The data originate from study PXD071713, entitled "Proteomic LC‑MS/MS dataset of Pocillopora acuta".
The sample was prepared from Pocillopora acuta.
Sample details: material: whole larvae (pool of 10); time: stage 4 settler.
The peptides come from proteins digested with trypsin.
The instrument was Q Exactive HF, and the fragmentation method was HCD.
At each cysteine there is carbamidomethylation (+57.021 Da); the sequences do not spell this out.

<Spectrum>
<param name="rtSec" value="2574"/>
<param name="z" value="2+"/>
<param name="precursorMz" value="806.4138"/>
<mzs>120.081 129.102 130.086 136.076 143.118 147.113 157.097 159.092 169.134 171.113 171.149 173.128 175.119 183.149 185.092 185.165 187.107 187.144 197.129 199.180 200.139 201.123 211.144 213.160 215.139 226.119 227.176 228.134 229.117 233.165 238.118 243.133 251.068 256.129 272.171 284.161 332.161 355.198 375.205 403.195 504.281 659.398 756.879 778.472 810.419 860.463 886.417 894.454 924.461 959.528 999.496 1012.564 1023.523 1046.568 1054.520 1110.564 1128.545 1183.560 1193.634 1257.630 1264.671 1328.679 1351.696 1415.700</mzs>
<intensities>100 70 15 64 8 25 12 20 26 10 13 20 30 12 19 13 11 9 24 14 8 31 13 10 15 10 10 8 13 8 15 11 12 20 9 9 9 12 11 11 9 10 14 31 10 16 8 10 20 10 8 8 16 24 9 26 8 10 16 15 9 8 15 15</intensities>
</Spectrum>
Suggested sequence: VPSAFSVNFEM(+15.99)VLR
How sure: confident
Other possibilities: none
Chemical formula: C73H114N18O21S
Monoisotopic mass: 1610.8127 Da
Mass error: +0.2 ppm
Explained intensity: 42%
Bonds covered: 9 of 13
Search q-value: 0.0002
Precursor neutral mass: 1610.813 Da
Fragment assignments: 120.081 = imm. F, 169.134 = a2, 175.119 = y1, 197.129 = b2, 238.118 = internal PSA-18, 256.129 = internal PSA, 284.161 = b3, 355.198 = b4, 403.195 = internal PSAF, 756.879 = y13(2+), 810.419 = y6, 860.463 = y7-64, 924.461 = y7, 959.528 = y8-64, 1023.523 = y8, 1046.568 = y9-64, 1110.564 = y9, 1193.634 = y10-64, 1257.630 = y10, 1264.671 = y11-64, 1328.679 = y11, 1351.696 = y12-64, 1415.700 = y12